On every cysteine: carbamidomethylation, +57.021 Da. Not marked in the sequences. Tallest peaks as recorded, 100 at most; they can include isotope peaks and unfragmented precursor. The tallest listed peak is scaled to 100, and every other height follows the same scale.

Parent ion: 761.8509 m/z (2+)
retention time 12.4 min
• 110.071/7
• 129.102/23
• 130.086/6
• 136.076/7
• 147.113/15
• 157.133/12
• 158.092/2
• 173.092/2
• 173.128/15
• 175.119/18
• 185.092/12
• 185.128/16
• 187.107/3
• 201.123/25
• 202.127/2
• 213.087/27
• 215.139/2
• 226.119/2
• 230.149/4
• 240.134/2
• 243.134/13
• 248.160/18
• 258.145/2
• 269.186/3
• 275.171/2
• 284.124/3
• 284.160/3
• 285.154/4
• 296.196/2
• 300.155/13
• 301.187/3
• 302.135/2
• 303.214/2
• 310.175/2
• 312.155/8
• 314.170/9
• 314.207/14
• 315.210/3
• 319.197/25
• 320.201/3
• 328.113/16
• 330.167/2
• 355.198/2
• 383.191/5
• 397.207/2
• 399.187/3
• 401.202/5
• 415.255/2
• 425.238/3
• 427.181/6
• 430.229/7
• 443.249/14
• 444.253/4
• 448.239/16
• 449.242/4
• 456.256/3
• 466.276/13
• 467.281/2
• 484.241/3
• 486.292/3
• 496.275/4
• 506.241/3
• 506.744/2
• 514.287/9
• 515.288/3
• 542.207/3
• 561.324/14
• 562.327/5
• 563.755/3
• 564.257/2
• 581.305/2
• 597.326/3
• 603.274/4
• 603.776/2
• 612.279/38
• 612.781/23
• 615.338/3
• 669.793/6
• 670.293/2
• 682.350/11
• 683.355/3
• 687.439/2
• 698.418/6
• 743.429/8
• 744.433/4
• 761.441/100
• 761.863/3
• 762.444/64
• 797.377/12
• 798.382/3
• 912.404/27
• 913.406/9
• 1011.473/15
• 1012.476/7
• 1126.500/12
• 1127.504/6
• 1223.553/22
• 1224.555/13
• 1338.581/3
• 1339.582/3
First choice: LADPDVDDTDYKR
Confidence in the match: 0.90
Formula: C64H99N17O26
Theoretical neutral mass: 1521.6947 Da
Mass error: -4.9 ppm
Bonds covered: 11 of 12
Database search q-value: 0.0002
Precursor neutral mass: 1521.687 Da
Residues whose order the peaks leave open: L1-A2
Peak annotations: 612.279 y10++, 912.404 y7, 612.781 y10++ isotope, 1223.553 y10, 175.119 y1, 328.113 internal DPD, 185.128 b2, 1011.473 y8, 466.276 y3, 1224.555 y10 isotope, 300.155 b3, 157.133 a2, 797.377 y6, 1126.500 y9, 682.350 y5, 913.406 y7 isotope, 312.155 internal PDV, 136.076 immonium Y, 1012.476 y8 isotope, 669.793 y11++, 1127.504 y9 isotope, 427.181 internal DPDV, 603.274 y10-H2O++, 798.382 y6 isotope, 506.241 y8++, 683.355 y5 isotope, 1338.581 y11, 563.755 y9++, 542.207 internal PDVDD, 1339.582 y11 isotope, 284.124 internal ADP, 581.305 y4, 670.293 y11++ isotope, 603.776 y10-H2O++ isotope, 397.207 b4, 158.092 y1-NH3, 564.257 y9++ isotope, 303.214 y2, 506.744 y8++ isotope, 467.281 y3 isotope

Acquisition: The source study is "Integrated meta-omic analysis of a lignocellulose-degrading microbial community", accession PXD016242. The sample: organism: SEM1b microbial consortium (Ruminiclostridium thermocellum, Coprothermobacter proteolyticus, Methanothermobacter thermautotrophicus and others); material: cells from culture; medium: spruce cellulose medium; time: 13 h. Proteolysis was carried out with trypsin. Note that the data were acquired on Q Exactive with HCD fragmentation.